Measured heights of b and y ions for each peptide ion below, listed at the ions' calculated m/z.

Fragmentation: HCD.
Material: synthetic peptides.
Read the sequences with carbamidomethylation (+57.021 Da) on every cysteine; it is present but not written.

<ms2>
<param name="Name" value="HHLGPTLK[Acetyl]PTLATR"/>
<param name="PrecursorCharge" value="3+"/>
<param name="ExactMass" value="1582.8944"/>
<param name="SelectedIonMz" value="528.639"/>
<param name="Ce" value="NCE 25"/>
<mz_values>941.578 926.521 828.494 756.415 658.388 643.331 561.336 471.293 463.764 460.288 445.231 414.751 388.209 378.711 347.204 329.698 322.169 275.125</mz_values>
<intensity_values>1 12 6 11 100 4 4 2 50 3 2 8 2 2 3 27 2 3</intensity_values>
<ion>"y8" "b8" "y7" "b7" "y6" "b6" "y5" "y8++" "b8++" "y4" "b4" "y7++" "b3" "b7++" "y3" "y6++" "b6++" "b2"</ion>
</ms2>

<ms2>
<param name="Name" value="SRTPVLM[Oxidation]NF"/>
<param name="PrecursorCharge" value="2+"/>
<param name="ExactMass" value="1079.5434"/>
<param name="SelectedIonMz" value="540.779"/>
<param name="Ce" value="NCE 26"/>
<mz_values>915.472 837.417 801.429 736.370 654.393 541.309 458.239 427.165 401.218 345.188 327.700 280.129 244.140 166.086</mz_values>
<intensity_values>31 6 88 7 90 100 17 29 38 12 3 42 6 12</intensity_values>
<ion>"b8" "y7" "b7" "y6" "b6" "b5" "b8++" "y3" "b7++" "b3" "b6++" "y2" "b2" "y1"</ion>
</ms2>

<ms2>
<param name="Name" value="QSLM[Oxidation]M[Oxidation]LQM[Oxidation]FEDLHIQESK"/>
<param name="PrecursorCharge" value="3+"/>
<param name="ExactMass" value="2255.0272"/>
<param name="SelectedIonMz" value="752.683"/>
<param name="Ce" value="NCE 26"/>
<mz_values>1245.611 1098.543 1064.492 1020.976 964.434 890.916 883.402 864.395 817.398 760.856 736.337 696.827 623.309 604.330 549.775 491.246 485.254 427.740 371.198 363.187 329.182 234.145 216.098 147.113</mz_values>
<intensity_values>23 15 15 23 46 100 8 15 100 100 31 100 46 38 15 46 31 46 8 15 8 92 23 31</intensity_values>
<ion>"y10" "y9" "y17++" "y16++" "y15++" "y14++" "b14++" "b7" "y13++" "y12++" "b6" "y11++" "y10++" "y5" "y9++" "y4" "y8++" "y7++" "y6++" "y3" "b3" "y2" "b2" "y1"</ion>
</ms2>

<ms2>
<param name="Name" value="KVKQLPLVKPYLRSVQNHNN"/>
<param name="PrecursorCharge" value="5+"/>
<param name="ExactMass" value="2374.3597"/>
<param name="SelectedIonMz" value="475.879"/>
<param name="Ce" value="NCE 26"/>
<mz_values>906.614 841.460 784.918 735.384 671.337 664.742 631.355 622.810 597.408 593.660 561.309 541.279 523.615 484.324 453.810 447.893 404.276 356.266 347.734 299.208 247.104 228.171 133.061</mz_values>
<intensity_values>1 2 6 4 18 2 3 2 6 100 9 2 2 5 1 9 2 3 2 15 3 6 22</intensity_values>
<ion>"b8" "y14++" "y13++" "y12++" "y11++" "b17+++" "y16+++" "y10++" "b5" "y15+++" "y14+++" "y9++" "y13+++" "b4" "b8++" "y11+++" "b7++" "b3" "b6++" "b5++" "y2" "b2" "y1"</ion>
</ms2>

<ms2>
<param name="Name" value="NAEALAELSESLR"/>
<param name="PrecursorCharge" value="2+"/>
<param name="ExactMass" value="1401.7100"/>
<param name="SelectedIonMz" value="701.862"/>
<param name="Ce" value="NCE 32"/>
<mz_values>1217.637 1088.595 1017.557 904.473 833.436 704.394 699.331 591.310 570.288 504.278 499.251 386.167 375.235 315.130 288.203 186.087 175.119</mz_values>
<intensity_values>21 50 50 100 50 39 2 37 4 11 9 44 14 59 4 73 14</intensity_values>
<ion>"y11" "y10" "y9" "y8" "y7" "y6" "b7" "y5" "b6" "y4" "b5" "b4" "y3" "b3" "y2" "b2" "y1"</ion>
</ms2>

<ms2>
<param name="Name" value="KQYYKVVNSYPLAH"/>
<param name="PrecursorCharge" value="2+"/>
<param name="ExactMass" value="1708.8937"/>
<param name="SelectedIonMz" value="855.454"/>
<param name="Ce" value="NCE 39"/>
<mz_values>1110.594 909.519 900.457 810.451 711.382 637.332 600.314 583.287 437.251 420.224 340.198 257.161 227.114 156.077</mz_values>
<intensity_values>1 1 2 2 3 1 5 5 29 8 5 7 45 100</intensity_values>
<ion>"b9" "b7" "y8" "b6" "b5" "b10++" "y5" "b4" "y4" "b3" "y3" "b2" "y2" "y1"</ion>
</ms2>

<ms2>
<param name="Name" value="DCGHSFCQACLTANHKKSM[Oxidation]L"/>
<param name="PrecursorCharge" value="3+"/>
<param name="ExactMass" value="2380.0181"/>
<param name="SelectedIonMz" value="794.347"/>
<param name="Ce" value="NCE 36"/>
<mz_values>1223.403 1158.630 1063.372 1045.546 992.335 956.447 944.498 912.931 873.461 864.276 839.397 759.418 719.271 704.246 659.834 622.359 612.205 579.819 557.177 532.190 523.277 496.671 494.264 472.753 470.145 437.234 432.642 380.213 366.169 279.137 276.065 132.102</mz_values>
<intensity_values>33 15 72 48 57 37 39 17 37 57 24 39 15 61 17 46 15 15 80 76 33 61 65 11 100 13 50 48 33 20 35 11</intensity_values>
<ion>"b10" "y10" "b9" "y9" "b8" "y16++" "y8" "y15++" "y7" "b7" "y14++" "y6" "b12++" "b6" "y11++" "y5" "b10++" "y10++" "b5" "b9++" "y9++" "b8++" "y4" "y8++" "b4" "y7++" "b7++" "y6++" "y3" "y2" "b2" "y1"</ion>
</ms2>